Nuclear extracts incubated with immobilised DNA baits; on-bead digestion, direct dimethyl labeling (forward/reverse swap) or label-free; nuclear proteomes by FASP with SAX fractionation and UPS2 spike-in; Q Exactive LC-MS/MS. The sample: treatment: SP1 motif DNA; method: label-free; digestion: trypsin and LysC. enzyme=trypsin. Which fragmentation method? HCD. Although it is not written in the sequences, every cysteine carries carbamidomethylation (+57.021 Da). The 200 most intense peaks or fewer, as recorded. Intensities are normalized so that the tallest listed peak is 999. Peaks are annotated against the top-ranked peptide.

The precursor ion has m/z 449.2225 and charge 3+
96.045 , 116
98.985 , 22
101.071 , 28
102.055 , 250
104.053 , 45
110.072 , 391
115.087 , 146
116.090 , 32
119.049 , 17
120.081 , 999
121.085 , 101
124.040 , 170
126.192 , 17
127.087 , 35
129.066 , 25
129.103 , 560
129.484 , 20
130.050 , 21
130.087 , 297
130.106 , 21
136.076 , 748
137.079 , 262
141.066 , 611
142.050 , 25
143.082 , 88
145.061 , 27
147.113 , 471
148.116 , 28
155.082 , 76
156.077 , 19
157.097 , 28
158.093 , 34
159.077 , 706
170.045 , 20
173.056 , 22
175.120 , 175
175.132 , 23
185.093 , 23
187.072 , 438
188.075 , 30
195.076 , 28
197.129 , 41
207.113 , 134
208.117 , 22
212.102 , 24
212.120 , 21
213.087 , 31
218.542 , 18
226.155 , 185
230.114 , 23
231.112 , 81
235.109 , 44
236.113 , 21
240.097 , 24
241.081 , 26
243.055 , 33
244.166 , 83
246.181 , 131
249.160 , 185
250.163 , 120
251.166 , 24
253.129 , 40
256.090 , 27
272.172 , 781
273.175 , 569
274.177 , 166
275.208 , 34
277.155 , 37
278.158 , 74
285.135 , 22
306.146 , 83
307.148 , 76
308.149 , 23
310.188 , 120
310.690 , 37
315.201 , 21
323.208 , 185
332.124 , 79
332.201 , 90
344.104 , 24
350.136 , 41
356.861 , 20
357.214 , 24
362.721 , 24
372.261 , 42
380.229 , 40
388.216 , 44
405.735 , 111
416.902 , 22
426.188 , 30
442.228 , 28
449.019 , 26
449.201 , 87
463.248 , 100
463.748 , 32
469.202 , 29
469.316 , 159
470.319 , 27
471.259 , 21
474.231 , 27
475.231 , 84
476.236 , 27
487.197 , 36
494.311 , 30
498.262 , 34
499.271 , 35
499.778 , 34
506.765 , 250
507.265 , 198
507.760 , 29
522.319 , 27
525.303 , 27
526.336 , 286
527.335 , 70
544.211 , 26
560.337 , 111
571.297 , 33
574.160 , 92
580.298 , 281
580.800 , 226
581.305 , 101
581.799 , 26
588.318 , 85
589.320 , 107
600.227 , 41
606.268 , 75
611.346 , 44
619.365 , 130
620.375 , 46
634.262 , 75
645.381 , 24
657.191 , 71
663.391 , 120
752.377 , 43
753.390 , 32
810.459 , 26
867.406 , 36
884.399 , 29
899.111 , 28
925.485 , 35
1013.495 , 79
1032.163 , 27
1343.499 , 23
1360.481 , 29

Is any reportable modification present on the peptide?
No modification to report.

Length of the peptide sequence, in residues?
12 residues.

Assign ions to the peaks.
y1 +K 147.11 | y2 +K 275.21 | y3 +P 372.26 | y4 +P 469.32 | y5 +G 526.34 | y6 +H 663.39 | y6^2 332.20 | y7 +F 810.46 | y7^2 405.74 | y8 +D 925.49 | y8^2 463.25 | y9^2 +S 506.77 | y10^2 +F 580.30 | b2 +GE 187.07 | y1-H2O 129.10 | y1-NH3 130.09 | y10-H2O^2 571.30 | a2 159.08 | a3 306.15 | int(PPK) 323.21 | int(FSD-H2O) 332.12 | int(FSD) 350.14 | int(GPPK) 380.23 | int(SDFH) 487.20 | imm E 102.06 | imm H 110.07 | imm F 120.08 | imm F+i 121.09 | y1+i 148.12 | b2+i 188.08 | y8^2+i 463.75 | y4+i 470.32 | y9^2+i 507.27 | y5+i 527.34 | y10^2+i 580.80 | y10^2+2i 581.31

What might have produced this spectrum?
GEFSDFHGPPKK, probability 0.99

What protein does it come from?
Nucleolar protein 8 (NOL8, Q76FK4), residues 208 to 219.

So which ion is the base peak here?
The annotation at m/z 120.081 is imm F, which stands for the immonium ion of phenylalanine.

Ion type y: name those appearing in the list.
y1, y2, y3, y4, y5, y6, y7, y8, y9 and y10.

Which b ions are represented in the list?
b2.